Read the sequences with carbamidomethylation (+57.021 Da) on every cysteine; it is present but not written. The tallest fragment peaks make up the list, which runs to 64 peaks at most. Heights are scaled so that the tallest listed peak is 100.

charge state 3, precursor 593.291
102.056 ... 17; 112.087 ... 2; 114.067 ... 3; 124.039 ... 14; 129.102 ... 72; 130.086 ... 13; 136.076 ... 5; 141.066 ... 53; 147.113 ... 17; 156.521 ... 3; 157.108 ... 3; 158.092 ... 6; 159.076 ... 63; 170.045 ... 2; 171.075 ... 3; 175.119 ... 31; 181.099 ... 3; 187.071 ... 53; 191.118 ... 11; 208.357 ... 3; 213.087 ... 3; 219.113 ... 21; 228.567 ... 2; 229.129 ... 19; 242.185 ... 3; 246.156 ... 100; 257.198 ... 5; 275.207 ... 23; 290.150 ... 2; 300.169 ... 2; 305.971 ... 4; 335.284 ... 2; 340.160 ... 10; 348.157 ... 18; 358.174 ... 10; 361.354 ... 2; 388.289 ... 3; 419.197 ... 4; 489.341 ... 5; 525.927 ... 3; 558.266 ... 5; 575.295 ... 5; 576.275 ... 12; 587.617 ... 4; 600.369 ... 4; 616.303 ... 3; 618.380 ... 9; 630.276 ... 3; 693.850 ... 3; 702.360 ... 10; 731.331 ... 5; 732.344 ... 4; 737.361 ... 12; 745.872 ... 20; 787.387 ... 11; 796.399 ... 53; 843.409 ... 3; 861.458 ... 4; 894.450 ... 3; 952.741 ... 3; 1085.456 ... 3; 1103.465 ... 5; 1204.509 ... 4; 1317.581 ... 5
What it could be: {"GETSGRVDDNEETIKK": "99%"}
Modified residues: none; Molecular formula: C71H120N22O31; Monoisotopic mass: 1776.8490 Da; Cleavages seen: 9 of 15; From protein: Adenylate kinase isoenzyme 1 (AK1, P00568); Order taken from the database: G1-E2, G5-D9, N10-E11
What each peak is: y1 = 147.113, y2 = 275.207, y3 = 388.289, y4 = 489.341, y5 = 618.380, y7 = 861.458, y12^2+ = 702.360, y13^2+ = 745.872, y14^2+ = 796.399, b2 = 187.071, y1-H2O = 129.102, y1-NH3 = 130.086, y2-H2O = 257.198, y5-H2O = 600.369, y12-NH3^2+ = 693.850, y13-NH3^2+ = 737.361, y14-H2O^2+ = 787.387, a2 = 159.076, p-NH3^3+ = 587.617, Imm-E = 102.056, Imm-R-NH3 = 112.087

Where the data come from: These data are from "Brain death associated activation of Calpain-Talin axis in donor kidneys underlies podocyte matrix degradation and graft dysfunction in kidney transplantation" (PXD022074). The sample derives from Homo sapiens. Sample conditions: run type: fraction series; material: kidney cortex biopsy, pooled; fraction: gel slice 20. For digestion, trypsin was used. Source instrument: Q Exactive HF.